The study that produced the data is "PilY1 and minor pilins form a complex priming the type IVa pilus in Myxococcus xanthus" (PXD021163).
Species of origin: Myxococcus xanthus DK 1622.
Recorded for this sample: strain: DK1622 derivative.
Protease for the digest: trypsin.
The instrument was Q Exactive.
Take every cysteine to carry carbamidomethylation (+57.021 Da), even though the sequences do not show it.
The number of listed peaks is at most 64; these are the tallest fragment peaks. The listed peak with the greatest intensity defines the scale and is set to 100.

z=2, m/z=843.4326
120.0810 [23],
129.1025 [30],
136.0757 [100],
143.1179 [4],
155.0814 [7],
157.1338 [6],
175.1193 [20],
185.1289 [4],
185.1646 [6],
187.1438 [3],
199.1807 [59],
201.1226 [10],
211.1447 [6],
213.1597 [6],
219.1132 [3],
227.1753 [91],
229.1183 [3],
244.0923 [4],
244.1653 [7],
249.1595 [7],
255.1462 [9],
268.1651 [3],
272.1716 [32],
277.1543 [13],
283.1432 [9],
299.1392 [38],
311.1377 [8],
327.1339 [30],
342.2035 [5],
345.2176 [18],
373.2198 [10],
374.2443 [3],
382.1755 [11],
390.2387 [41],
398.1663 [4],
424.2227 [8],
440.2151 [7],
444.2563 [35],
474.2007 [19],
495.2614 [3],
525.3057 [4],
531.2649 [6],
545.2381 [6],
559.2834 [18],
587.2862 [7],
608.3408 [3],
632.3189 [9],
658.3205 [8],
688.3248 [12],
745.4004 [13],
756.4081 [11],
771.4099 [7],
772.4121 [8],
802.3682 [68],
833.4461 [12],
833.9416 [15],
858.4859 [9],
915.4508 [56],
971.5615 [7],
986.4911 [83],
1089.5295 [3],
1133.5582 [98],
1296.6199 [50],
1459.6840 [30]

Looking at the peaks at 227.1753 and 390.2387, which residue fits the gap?
Peak-to-peak difference 163.0634; matches tyrosine (Y), residue mass 163.0633.

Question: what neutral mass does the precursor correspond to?
Neutral mass: 1684.851 Da; formula: (m/z − 1.00728) × 2.

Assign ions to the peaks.
- y1, 175.1193
- y2, 272.1716
- y3, 373.2198
- y4, 444.2563
- y5, 559.2834
- y6, 688.3248
- y7, 802.3682
- y8, 915.4508
- y9, 986.4911
- y10, 1133.5582
- y11, 1296.6199
- y12, 1459.6840
- b2, 227.1753
- b3, 390.2387
- b6, 771.4099
- y2-NH3, 255.1462
- a2, 199.1807
- internal AI-CO, 157.1338
- internal AI, 185.1289
- internal FA, 219.1132
- internal NE, 244.0923
- internal LY-CO, 249.1595
- internal LY, 277.1543
- internal YF-CO, 283.1432
- internal YY-CO, 299.1392
- internal YF, 311.1377
- internal YY, 327.1339
- internal YFA, 382.1755
- internal LYY, 440.2151
- internal YYF, 474.2007
- internal YFAI, 495.2614
- internal YYFA, 545.2381
- internal LYYF, 587.2862
- immonium F, 120.0810
- immonium Y, 136.0757

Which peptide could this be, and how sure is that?
LLYYFAINEDATPR
Match confidence: confident, 99%

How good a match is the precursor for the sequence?
Error +2.7 ppm vs. calculated m/z 843.4303.

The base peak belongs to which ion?
Ion: immonium Y. m/z: 136.0757. Corresponds to the immonium ion of tyrosine.

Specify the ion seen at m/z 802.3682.
m/z 802.3682 is labelled y7, which refers to the last 7 residues (NEDATPR), charge 1+.